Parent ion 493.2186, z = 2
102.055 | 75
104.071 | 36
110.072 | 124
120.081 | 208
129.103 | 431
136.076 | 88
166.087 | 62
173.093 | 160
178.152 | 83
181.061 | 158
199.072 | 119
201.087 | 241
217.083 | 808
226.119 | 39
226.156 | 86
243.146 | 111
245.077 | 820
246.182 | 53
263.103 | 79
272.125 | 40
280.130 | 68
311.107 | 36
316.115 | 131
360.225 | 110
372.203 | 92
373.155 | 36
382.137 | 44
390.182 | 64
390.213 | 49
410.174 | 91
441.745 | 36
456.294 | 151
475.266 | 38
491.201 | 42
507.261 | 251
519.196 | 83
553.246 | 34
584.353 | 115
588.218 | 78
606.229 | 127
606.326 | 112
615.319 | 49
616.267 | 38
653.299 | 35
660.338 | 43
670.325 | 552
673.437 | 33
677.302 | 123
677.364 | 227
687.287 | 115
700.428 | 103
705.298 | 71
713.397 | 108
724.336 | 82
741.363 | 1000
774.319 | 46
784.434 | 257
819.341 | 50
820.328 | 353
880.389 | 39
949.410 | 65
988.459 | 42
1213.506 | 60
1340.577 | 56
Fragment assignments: 102.06 (immonium E), 136.08 (immonium Y), 173.09 (EA-CO internal), 201.09 (EA internal), 217.08 (a2), 243.15 (NK internal), 245.08 (b2), 246.18 (y2), 311.11 (YM(ox) internal), 316.12 (b3), 360.23 (y3), 390.18 (M(ox)NK internal), 507.26 (y4), 553.25 (YM(ox)NK internal), 606.33 (y5-CH4SO), 653.30 (y5-NH3), 670.33 (y5), 677.36 (y6-CH4SO), 724.34 (y6-NH3), 741.36 (y6)
Likeliest peptide: DEAYM(ox)NKV - 0.99
Theoretical neutral mass: 984.4222 Da
Mass error: +0.4 ppm
Bonds covered: 5 of 7
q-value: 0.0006
Source protein: Keratin, type II cytoskeletal 8 (KRT8, P05787)
Organism: Homo sapiens
Precursor neutral mass: 984.423 Da
Further peaks fit a co-eluting peptide: DEHHSVNF (2+, m/z 492.71): 166.09 (y1), 280.13 (y2), 382.14 (b3), 519.20 (b4), 606.23 (b5), 705.30 (b6), 819.34 (b7)

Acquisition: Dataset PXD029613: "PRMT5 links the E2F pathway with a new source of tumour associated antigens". Organism of origin: Homo sapiens. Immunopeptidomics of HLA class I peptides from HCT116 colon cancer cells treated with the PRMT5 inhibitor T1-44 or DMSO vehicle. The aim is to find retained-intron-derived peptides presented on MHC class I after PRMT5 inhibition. Sample conditions: strain: HCT116; material: colon cancer cells. The peptides were measured without protease digestion. Mass spectrometer used: Orbitrap Fusion Lumos.